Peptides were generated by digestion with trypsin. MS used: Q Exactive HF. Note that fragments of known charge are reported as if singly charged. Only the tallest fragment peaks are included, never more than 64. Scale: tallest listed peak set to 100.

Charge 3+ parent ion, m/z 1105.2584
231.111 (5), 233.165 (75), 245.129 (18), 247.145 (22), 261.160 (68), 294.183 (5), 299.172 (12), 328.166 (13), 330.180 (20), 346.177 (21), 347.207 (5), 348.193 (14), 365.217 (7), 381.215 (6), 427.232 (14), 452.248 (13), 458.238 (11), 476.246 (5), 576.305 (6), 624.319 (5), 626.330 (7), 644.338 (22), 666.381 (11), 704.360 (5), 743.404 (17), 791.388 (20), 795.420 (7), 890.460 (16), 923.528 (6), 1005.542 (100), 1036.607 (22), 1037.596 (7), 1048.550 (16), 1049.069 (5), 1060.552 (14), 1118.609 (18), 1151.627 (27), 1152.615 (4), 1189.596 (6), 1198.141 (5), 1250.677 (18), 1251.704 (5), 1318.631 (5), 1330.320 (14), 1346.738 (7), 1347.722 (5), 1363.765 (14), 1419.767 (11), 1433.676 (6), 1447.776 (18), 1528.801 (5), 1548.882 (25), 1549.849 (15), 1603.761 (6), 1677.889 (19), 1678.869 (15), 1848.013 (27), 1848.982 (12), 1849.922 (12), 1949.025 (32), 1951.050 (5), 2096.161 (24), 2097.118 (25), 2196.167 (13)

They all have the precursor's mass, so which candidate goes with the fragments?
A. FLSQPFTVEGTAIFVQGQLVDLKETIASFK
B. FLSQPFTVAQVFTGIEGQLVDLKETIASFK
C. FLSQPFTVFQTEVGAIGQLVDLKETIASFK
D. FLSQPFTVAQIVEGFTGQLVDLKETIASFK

The answer is B. How many b and y ions does each candidate match? 15 for A, 20 for B, 15 for C and 15 for D.

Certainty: confident, 99%
Marked peaks: [(294.183, "y2"), (381.215, "y3"), (452.248, "y4"), (666.381, "y6"), (795.420, "y7"), (923.528, "y8"), (1036.607, "y9"), (1151.627, "y10"), (1250.677, "y11"), (1363.765, "y12"), (1548.882, "y14"), (1677.889, "y15"), (1848.013, "y17"), (1949.025, "y18"), (2096.161, "y19"), (1048.550, "y19^2"), (1419.767, "y26^2"), (261.160, "b2"), (348.193, "b3"), (476.246, "b4"), (1346.738, "y12-17"), (330.180, "b3-18"), (458.238, "b4-18"), (1347.722, "b12-18"), (233.165, "a2"), (245.129, "internal PF"), (247.145, "internal VF"), (299.172, "internal VAQ"), (328.166, "internal PFT-18"), (346.177, "internal PFT"), (644.338, "internal PFTVAQ")]